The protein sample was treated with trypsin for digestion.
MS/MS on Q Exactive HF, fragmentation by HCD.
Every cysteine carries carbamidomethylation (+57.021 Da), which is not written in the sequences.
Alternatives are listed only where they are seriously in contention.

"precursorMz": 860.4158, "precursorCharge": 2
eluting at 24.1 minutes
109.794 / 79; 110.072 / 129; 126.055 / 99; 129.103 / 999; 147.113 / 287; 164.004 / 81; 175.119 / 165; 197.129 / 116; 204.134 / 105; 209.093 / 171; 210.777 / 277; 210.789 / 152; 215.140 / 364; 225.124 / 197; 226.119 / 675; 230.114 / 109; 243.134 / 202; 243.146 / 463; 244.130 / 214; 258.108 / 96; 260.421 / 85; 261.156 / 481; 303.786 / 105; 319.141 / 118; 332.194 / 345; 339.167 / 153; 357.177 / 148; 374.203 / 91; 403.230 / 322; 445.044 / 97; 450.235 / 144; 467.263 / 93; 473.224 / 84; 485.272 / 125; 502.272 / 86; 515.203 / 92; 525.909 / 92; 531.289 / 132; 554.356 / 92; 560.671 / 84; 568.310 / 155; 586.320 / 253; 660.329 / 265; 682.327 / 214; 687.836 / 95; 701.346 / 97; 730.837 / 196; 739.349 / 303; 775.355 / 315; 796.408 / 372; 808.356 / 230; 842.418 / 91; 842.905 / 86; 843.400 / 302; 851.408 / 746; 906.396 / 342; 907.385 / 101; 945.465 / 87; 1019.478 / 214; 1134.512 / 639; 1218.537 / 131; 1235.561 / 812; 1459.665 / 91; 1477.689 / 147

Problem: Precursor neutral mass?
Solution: Subtract 1.00728 from the m/z and multiply the result by 2: 1718.817 Da.

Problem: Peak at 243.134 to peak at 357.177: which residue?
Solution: The peaks are 114.043 apart, matching asparagine (N) with residue mass 114.043.

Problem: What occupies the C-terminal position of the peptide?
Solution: Lysine (K)

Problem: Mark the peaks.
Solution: 147.113 = y1 | 261.156 = y2 | 332.194 = y3 | 403.230 = y4 | 531.289 = y5 | 660.329 = y6 | 775.355 = y7 | 906.396 = y8 | 1019.478 = y9 | 1134.512 = y10 | 1235.561 = y11 | 682.327 = y12 2+ | 1477.689 = y13 | 739.349 = y13 2+ | 243.134 = b2 | 357.177 = b3 | 485.272 = b4 | 586.320 = b5 | 701.346 = b6 | 945.465 = b8 | 1459.665 = b13 | 129.103 = y1-H2O | 243.146 = y2-H2O | 244.130 = y2-NH3 | 1218.537 = y11-NH3 | 730.837 = y13-NH3 2+ | 225.124 = b2-H2O | 339.167 = b3-H2O | 467.263 = b4-H2O | 568.310 = b5-H2O | 796.408 = b7-H2O | 215.140 = a2 | 851.408 = p-H2O 2+ | 230.114 = internal EQ-CO | 258.108 = internal EQ

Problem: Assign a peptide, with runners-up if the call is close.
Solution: EINKTDLMDEQAANK
Probability: 0.99

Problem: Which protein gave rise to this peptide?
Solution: Utrophin-like isoform X1 (LOC116303924, A0A6P8IRC9, Actinia tenebrosa), residues 549 to 563.

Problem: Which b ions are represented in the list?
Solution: b2, b3, b4, b5, b6, b8 and b13.

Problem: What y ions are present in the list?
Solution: y1, y2, y3, y4, y5, y6, y7, y8, y9, y10, y11, y12 and y13.

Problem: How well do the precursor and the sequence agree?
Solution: Referenced to the computed m/z of 860.4145, the error is +1.5 ppm.